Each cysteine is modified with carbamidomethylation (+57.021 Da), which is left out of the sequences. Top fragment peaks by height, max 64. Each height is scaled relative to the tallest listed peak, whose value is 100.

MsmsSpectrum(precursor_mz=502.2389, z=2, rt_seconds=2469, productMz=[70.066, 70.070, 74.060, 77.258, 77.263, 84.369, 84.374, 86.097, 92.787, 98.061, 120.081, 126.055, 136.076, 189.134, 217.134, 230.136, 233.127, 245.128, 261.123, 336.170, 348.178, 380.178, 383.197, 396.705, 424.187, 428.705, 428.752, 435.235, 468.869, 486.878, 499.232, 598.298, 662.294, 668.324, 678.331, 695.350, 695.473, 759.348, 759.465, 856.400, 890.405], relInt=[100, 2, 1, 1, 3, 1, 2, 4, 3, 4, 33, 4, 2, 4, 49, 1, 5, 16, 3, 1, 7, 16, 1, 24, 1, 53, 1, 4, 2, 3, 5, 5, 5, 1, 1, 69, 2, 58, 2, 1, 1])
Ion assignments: 189.134 = y1 | 336.170 = y2 | 499.232 = y3 | 662.294 = y4 | 759.348 = y5 | 380.178 = y5^2 | 856.400 = y6 | 428.705 = y6^2 | 245.128 = b2 | 435.235 = y3-CH4SO | 598.298 = y4-CH4SO | 695.350 = y5-CH4SO | 348.178 = y5-CH4SO^2 | 396.705 = y6-CH4SO^2 | 217.134 = a2 | 233.127 = internal PY-CO | 261.123 = internal PY | 424.187 = internal PYY | 70.066 = immonium P | 120.081 = immonium F | 136.076 = immonium Y
Assignment: FPPYYM(ox)R(me), 0.99
Modifications: oxidation on M6 and methylation on R7
Chemical formula: C49H66N10O11S
Precursor mass error: -0.1 ppm
Backbone bonds with an ion: 6 of 6
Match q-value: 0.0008
Source protein: Y-box-binding protein 1 (YBX1, P67809)
Protein positions: 193-199
Species: Homo sapiens
Precursor neutral mass: 1002.463 Da
Residues whose order the peaks leave open: none

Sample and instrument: In terms of species, the sample is from Homo sapiens. Enzyme used for proteolysis: trypsin. Fragmentation was done with HCD.